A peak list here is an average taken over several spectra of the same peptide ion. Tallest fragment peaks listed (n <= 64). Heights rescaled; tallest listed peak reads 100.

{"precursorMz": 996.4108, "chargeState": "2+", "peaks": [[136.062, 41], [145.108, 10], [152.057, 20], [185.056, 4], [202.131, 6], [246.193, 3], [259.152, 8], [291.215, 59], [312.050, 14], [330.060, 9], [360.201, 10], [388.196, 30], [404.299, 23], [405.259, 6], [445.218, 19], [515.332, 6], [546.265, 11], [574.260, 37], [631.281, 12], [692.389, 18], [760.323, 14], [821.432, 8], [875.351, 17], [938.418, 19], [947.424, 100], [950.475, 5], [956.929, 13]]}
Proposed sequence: [iTRAQ4plex]-GGEGEGEDS[Phospho]EEC[Carbamidomethyl]QIK[iTRAQ4plex] (prob. 0.99)
Modified residues: an iTRAQ 4-plex tag on the N-terminus, phosphorylation on S9, carbamidomethylation on C12 and an iTRAQ 4-plex tag on K15; Monoisotopic mass: 1990.8071 Da; Explained intensity: 75%
Peak assignments: 291.22 y1; 404.30 y2; 692.39 y4; 821.43 y5; 950.48 y6; 202.13 b1; 259.15 b2; 388.20 b3; 445.22 b4; 574.26 b5; 631.28 b6; 760.32 b7; 875.35 b8; 515.33 y3-NH3; 360.20 a3; 546.27 a5; 947.42 precursor-H3PO4²⁺; 145.11 tag ion

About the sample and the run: Taxonomy: Plasmodium falciparum. Fragmentation used: HCD.